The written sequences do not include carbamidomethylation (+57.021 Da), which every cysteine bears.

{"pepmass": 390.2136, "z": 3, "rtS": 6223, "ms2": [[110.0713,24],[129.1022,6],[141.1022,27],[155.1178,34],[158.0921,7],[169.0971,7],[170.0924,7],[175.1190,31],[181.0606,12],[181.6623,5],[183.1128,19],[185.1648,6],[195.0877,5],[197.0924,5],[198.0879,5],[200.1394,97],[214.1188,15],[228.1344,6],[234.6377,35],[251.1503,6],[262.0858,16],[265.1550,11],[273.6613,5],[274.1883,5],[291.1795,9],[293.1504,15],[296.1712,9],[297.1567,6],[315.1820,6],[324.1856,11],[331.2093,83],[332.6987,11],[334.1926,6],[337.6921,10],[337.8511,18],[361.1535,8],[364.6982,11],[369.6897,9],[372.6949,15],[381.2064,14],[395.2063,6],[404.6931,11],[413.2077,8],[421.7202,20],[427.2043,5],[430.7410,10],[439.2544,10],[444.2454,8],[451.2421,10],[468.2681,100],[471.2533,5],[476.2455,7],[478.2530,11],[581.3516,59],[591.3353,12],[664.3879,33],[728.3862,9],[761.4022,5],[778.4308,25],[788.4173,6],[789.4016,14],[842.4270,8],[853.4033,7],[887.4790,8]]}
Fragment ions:
175.1190  y1 +R
274.1883  y2 +V
331.2093  y3 +G
468.2681  y4 +H
234.6377  y4^2
581.3516  y5 +L
291.1795  y5^2
728.3862  y6 +M[Oxidation]
364.6982  y6^2
842.4270  y7 +N
421.7202  y7^2
471.2533  y8^2 +V
228.1344  b2 +NI
158.0921  y1-17
451.2421  y4-17
664.3879  y6-64
332.6987  y6-64^2
778.4308  y7-64
413.2077  y7-17^2
439.2544  y8-64^2
200.1394  a2
195.0877  internal-HG
214.1188  internal-VN
251.1503  internal-LH
262.0858  internal-NM[Oxidation]
361.1535  internal-VNM[Oxidation]
110.0713  immonium H
Top candidate: NIVNM[Oxidation]LHGVR
Probability: 0.99
Theoretical neutral mass: 1167.6183 Da | Backbone bonds with an ion: 8 of 9 | Precursor neutral mass: 1167.619 Da | Residues the ladder does not order: N1-I2

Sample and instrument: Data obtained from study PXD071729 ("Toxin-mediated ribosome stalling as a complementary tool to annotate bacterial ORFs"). Sampled organism(s): Mycobacterium tuberculosis H37Rv. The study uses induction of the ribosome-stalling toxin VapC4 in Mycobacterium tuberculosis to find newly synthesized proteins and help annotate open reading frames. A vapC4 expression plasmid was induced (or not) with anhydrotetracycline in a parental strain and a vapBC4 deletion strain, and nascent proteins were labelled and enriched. The digestion used trypsin. The measurements were made on Orbitrap Eclipse.